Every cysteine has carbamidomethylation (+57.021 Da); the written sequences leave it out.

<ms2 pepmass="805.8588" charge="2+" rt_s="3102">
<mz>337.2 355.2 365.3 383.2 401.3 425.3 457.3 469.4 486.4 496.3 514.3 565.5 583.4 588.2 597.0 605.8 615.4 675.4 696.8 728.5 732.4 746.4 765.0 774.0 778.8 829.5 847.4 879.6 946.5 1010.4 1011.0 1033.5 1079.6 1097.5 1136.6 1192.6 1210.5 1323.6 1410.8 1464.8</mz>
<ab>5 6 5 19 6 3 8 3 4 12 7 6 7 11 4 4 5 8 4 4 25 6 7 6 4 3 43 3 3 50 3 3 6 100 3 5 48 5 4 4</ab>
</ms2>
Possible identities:
1. EASILSYDGSMYM(ox)K (0.80)
2. EATVLSYDGSMYM(ox)K (0.15)
3. EASILSYDGSM(ox)YMK (0.05)
Peak identities under the best match: 1097.5 -> y9, 1010.4 -> y8, 1210.5 -> y10, 847.4 -> y7, 732.4 -> y6, 383.2 -> b4-H2O, 496.3 -> b5-H2O, 588.2 -> y4, 457.3 -> y3, 675.4 -> y5, 514.3 -> b5, 583.4 -> b6-H2O, 1079.6 -> y9-H2O, 746.4 -> b7-H2O, 401.3 -> b4, 1323.6 -> y11, 1192.6 -> y10-H2O, 1410.8 -> y12, 605.8 -> y10^2, 486.4 -> a5, 1136.6 -> b11-H2O, 879.6 -> b8, 829.5 -> y7-H2O

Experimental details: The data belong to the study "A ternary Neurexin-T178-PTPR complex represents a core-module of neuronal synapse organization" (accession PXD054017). The study covers Mus musculus and Rattus norvegicus. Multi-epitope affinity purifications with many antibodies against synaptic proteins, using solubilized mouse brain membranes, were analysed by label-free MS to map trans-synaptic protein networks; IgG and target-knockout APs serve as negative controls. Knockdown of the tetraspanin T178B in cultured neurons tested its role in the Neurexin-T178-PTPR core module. enzyme=trypsin. The experiment used CID for fragmentation. MS2 resolution: low (0.5 m/z tolerance).